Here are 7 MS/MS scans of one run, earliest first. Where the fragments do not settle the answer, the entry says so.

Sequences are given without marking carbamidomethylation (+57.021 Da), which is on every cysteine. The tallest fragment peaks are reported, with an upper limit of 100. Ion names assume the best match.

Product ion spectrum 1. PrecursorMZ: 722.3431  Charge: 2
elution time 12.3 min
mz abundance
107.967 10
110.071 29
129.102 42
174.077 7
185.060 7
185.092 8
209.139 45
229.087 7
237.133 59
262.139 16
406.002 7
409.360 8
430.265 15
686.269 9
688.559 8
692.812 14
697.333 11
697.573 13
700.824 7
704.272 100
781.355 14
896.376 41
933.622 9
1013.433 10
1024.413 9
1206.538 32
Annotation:
mz,ion
430.27,y4+
1206.54,y11+
237.13,b2+
1013.43,b9+
129.10,y1-H2O+
209.14,a2+
110.07,imm H
Interpretation: HVSDTEESQPVSK as its M+1 isotope [60%] or something unlisted [40%]
Precursor neutral mass: 1442.672 Da (M+1 peak)

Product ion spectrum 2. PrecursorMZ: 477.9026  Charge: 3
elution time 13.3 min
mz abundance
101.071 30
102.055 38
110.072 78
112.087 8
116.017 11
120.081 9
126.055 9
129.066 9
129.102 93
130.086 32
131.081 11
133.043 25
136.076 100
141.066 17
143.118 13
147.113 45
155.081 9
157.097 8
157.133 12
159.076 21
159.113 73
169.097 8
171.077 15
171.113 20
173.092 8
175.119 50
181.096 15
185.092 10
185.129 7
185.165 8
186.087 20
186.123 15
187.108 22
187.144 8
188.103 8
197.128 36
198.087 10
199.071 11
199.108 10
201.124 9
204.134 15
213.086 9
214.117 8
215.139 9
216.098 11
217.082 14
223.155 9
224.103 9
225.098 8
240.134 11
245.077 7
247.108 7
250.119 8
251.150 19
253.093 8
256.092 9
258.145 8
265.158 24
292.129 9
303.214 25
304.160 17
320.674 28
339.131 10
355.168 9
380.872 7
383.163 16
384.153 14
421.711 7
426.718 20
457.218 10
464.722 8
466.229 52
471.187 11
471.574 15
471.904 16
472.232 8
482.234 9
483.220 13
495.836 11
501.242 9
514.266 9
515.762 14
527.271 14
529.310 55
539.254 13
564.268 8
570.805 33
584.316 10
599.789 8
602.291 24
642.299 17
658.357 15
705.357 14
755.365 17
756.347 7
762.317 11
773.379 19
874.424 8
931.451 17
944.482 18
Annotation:
mz,ion
175.12,y1+
303.21,y2+
529.31,y4+
265.16,y4++
658.36,y5+
773.38,y6+
874.42,y7+
931.45,y8+
466.23,y8++
515.76,y9++
216.10,b2+
320.67,y5-H2O++
755.37,y6-H2O+
756.35,y6-NH3+
457.22,y8-H2O++
564.27,y10-NH3++
599.79,y11-NH3++
198.09,b2-H2O+
199.07,b2-NH3+
383.16,b4-H2O+
384.15,b4-NH3+
482.23,b5-H2O+
483.22,b5-NH3+
539.25,b6-H2O+
101.07,a1+
188.10,a2+
240.13,int VGT-H2O
258.15,int VGT
102.06,imm E
112.09,imm R-NH3
Interpretation: QSANVGTDEPEKR as its M+1 isotope [99%]
Matched intensity: 31%; Precursor neutral mass: 1430.686 Da (M+1 peak)

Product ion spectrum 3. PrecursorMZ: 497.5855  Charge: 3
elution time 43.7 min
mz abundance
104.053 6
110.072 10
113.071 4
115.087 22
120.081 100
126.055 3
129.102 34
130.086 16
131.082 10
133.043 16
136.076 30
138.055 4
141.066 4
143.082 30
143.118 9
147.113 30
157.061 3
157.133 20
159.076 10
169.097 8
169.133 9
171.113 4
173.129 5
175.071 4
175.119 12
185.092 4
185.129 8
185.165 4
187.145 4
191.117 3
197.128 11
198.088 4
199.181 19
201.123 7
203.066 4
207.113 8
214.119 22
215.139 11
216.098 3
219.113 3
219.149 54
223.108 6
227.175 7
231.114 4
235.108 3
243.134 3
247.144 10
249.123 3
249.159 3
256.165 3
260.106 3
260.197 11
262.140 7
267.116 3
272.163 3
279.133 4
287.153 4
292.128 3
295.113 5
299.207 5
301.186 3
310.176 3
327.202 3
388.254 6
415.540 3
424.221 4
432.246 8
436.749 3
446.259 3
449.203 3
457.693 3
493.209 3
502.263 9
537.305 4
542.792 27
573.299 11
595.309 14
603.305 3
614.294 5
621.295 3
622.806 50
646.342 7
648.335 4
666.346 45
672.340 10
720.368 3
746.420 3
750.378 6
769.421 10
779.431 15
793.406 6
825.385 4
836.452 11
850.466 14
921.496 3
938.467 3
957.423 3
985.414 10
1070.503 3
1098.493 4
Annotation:
mz,ion
147.11,y1+
260.20,y2+
388.25,y4+
301.19,y6++
436.75,y8++
542.79,y10++
622.81,y11++
415.54,y11+++
672.34,y12++
247.14,b2+
129.10,y1-H2O+
130.09,y1-NH3+
614.29,y11-NH3++
219.15,a2+
120.08,imm F
133.04,imm C(cam)
Interpretation: FVCPDRDNVGALK [99%]
Matched intensity: 38%; Precursor neutral mass: 1489.735 Da

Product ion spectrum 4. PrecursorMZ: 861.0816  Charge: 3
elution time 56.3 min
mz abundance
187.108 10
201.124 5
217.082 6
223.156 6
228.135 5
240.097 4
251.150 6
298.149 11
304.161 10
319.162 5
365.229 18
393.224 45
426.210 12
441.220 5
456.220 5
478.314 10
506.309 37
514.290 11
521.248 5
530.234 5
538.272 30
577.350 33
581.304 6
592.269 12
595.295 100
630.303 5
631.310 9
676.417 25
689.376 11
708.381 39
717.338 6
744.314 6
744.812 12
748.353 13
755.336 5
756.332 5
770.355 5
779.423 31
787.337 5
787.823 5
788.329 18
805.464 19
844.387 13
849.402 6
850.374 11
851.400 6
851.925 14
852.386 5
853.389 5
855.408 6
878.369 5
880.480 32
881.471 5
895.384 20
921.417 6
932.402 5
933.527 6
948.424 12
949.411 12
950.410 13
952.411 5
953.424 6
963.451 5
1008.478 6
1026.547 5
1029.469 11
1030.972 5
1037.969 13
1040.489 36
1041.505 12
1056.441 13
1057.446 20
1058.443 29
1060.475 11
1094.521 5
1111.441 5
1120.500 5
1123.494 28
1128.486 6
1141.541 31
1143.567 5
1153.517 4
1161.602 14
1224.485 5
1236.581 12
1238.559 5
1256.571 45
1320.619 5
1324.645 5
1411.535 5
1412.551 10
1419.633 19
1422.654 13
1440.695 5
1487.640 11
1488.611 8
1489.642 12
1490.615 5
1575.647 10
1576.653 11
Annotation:
mz,ion
304.16,y2+
441.22,y3+
538.27,y4+
595.30,y5+
298.15,y5++
708.38,y6+
779.42,y7+
880.48,y8+
1040.49,y9+
1141.54,y10+
1256.57,y11+
1419.63,y12+
1037.97,y18++
1094.52,y19++
393.22,b4+
506.31,b5+
577.35,b6+
676.42,b7+
805.46,b8+
933.53,b9+
1161.60,b11+
581.30,b11++
1324.65,b12+
521.25,y4-NH3+
1238.56,y11-H2O+
1029.47,y18-NH3++
1422.65,b13-NH3+
365.23,a4+
478.31,a5+
217.08,int DT
223.16,int IH-CO
251.15,int IH
Interpretation: AAIHIAVEQNNYDTCTALGPHER as its M+1 isotope [99%]
Matched intensity: 53%; Precursor neutral mass: 2580.223 Da (M+1 peak)

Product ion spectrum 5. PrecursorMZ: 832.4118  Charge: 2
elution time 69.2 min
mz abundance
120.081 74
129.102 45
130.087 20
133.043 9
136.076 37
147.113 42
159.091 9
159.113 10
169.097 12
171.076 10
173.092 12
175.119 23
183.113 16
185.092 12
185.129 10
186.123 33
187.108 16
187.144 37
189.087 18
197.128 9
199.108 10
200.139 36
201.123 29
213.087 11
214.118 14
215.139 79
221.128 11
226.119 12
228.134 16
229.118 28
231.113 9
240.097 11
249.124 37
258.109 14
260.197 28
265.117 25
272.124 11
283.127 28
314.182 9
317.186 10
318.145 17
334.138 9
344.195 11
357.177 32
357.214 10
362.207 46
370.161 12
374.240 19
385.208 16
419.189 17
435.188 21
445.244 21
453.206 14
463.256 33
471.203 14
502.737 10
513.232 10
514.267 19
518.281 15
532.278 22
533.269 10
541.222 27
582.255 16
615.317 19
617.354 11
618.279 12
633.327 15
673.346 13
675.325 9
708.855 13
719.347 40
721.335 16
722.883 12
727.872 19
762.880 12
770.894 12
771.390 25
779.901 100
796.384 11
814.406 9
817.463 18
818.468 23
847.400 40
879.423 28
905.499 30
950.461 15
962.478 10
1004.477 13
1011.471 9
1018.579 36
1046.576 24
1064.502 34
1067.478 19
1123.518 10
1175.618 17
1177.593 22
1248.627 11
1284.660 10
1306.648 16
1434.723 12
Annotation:
mz,ion
147.11,y1+
260.20,y2+
518.28,y4+
617.35,y5+
817.46,y7+
1046.58,y9+
1175.62,y10+
1306.65,y11+
1434.72,y12+
229.12,b2+
357.18,b3+
129.10,y1-H2O+
130.09,y1-NH3+
708.86,y12-H2O++
201.12,a2+
818.47,y7+ M+1
Interpretation: VEQMETQSLVEEIK as its M+1 isotope [90%]
Matched intensity: 18%; Precursor neutral mass: 1662.809 Da (M+1 peak)

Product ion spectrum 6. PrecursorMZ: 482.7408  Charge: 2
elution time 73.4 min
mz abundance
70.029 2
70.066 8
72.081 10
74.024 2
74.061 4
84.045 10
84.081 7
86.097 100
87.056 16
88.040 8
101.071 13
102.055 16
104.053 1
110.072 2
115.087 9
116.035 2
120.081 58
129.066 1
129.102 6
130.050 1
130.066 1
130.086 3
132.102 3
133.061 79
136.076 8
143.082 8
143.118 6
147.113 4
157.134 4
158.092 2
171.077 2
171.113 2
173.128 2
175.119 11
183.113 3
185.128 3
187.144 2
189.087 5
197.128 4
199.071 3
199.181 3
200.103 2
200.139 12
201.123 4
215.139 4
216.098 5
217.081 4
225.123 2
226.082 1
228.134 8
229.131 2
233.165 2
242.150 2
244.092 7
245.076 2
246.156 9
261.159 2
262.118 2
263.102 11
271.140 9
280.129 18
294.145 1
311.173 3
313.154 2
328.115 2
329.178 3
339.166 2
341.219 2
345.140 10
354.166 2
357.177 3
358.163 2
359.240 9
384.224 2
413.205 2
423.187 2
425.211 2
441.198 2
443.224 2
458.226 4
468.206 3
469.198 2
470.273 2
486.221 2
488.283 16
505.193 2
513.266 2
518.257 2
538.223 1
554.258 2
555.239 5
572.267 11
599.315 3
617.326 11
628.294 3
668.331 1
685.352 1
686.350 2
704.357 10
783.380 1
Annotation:
mz,ion
133.06,y1+
280.13,y2+
228.13,b2+
329.18,b3+
443.22,b4+
572.27,b5+
685.35,b6+
116.04,y1-NH3+
262.12,y2-H2O+
263.10,y2-NH3+
311.17,b3-H2O+
425.21,b4-H2O+
554.26,b5-H2O+
555.24,b5-NH3+
668.33,b6-NH3+
87.06,a1+
200.14,a2+
187.14,int LT-CO
197.13,int LT-H2O
215.14,int LT
216.10,int TN
226.08,int NE-H2O
233.17,int IF-CO
244.09,int NE
261.16,int IF
339.17,int NEI-H2O
345.14,int TNE
357.18,int NEI
458.23,int LTNE
74.06,imm T
84.05,imm E-H2O
86.10,imm L/I
102.06,imm E
120.08,imm F
Interpretation: NLTNEIFN [99%]
Matched intensity: 61%; Precursor neutral mass: 963.467 Da

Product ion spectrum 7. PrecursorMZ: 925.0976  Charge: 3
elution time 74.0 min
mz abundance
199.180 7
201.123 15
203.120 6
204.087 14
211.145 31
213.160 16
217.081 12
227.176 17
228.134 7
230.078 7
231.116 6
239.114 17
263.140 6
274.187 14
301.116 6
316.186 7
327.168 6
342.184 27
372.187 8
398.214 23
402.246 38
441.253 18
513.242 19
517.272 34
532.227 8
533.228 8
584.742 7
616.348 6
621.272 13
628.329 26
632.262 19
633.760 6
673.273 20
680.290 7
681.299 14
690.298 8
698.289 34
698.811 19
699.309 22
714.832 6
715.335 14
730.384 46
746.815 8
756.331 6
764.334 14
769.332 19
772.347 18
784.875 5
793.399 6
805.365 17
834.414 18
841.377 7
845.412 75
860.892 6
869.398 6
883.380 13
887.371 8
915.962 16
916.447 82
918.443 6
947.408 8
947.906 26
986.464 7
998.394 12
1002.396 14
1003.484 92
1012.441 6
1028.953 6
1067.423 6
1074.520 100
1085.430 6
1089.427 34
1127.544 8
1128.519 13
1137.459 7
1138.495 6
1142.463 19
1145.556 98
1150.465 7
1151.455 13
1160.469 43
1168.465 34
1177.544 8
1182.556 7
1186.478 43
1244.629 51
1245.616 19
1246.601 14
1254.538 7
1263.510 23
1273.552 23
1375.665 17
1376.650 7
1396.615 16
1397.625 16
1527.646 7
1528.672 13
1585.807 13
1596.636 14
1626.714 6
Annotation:
mz,ion
274.19,y2+
402.25,y3+
517.27,y4+
616.35,y5+
730.38,y6+
845.41,y7+
916.45,y8+
1003.48,y9+
1074.52,y10+
1145.56,y11+
1244.63,y12+
1375.67,y13+
1585.81,y15+
793.40,y15++
239.11,b2+
698.29,b6+
769.33,b7+
883.38,b8+
998.39,b9+
1085.43,b10+
1186.48,b11+
1396.62,b13+
698.81,b13++
1527.65,b14+
764.33,b14++
1626.71,b15+
986.46,y9-NH3+
1127.54,y11-H2O+
1128.52,y11-NH3+
680.29,b6-H2O+
1067.42,b10-H2O+
1168.47,b11-H2O+
584.74,b11-H2O++
633.76,b12-NH3++
690.30,b13-NH3++
1012.44,b20-H2O++
203.12,int MV-CO
211.15,int PL
228.13,int QV
230.08,int ND
231.12,int MV
301.12,int AND
342.18,int PLM
441.25,int PLMV
681.30,b6-H2O+ M+1
699.31,b13++ M+1
1397.63,b13+ M+1
Interpretation: THNDMVANDSTPLMVAASADNVDQVR as its M+2 isotope [99%]
Matched intensity: 62%; Precursor neutral mass: 2772.271 Da (M+2 peak)

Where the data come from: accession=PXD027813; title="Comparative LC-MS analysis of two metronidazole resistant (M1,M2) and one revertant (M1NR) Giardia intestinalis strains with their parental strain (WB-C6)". The sample was sourced from Giardia lamblia ATCC 50803. Experimental condition: material: trophozoite cells; medium: TYI-S-33; strain: WB-C6; genotype: parental, metronidazole sensitive. Proteolysis was carried out with trypsin. Measured on Q Exactive Plus (HCD).